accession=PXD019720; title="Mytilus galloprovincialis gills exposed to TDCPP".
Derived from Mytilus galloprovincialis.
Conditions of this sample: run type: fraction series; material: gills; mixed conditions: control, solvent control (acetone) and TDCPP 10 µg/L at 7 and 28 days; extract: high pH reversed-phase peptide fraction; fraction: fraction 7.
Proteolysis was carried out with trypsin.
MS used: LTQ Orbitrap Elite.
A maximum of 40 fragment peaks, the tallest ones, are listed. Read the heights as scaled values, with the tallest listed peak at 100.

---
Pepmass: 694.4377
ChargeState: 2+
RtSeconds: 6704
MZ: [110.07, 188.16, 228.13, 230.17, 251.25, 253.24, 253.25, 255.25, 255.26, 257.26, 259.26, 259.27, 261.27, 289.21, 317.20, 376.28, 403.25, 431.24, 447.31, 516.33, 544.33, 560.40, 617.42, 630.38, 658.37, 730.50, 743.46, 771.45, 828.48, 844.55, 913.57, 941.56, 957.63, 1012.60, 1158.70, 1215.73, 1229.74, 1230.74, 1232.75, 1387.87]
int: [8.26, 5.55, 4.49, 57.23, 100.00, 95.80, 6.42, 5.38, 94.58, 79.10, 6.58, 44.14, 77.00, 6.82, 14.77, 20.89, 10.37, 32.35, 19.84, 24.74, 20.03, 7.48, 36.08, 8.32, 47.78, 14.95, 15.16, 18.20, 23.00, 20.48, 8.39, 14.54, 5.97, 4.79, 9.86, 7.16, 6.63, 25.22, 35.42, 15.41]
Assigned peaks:
- 376.28: y1 +K(+229.16)
- 447.31: y2 +A
- 560.40: y3 +L
- 617.42: y4 +G
- 730.50: y5 +I
- 844.55: y6 +N
- 957.63: y7 +I
- 317.20: b1 +(+229.16)-S
- 431.24: b2 +N
- 544.33: b3 +I
- 658.37: b4 +N
- 771.45: b5 +I
- 828.48: b6 +G
- 941.56: b7 +L
- 1012.60: b8 +A
- 289.21: a1
- 403.25: a2
- 516.33: a3
- 630.38: a4
- 743.46: a5
- 913.57: a7
- 1387.87: parent
- 230.17: intact tag
Rank 1: (+229.16)-SNINIGLAK(+229.16)
Match probability: 0.99
Elemental formula: C56[13C]8H112N14[15N]2O17
Calculated mass: 1386.8600 Da
Matched intensity: 42%
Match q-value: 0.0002
Protein match: Hemicentin (MGAL_10B039176, A0A8B6HCL2)
Location: 1988-1996
Species: Mytilus galloprovincialis
Precursor neutral mass: 1386.861 Da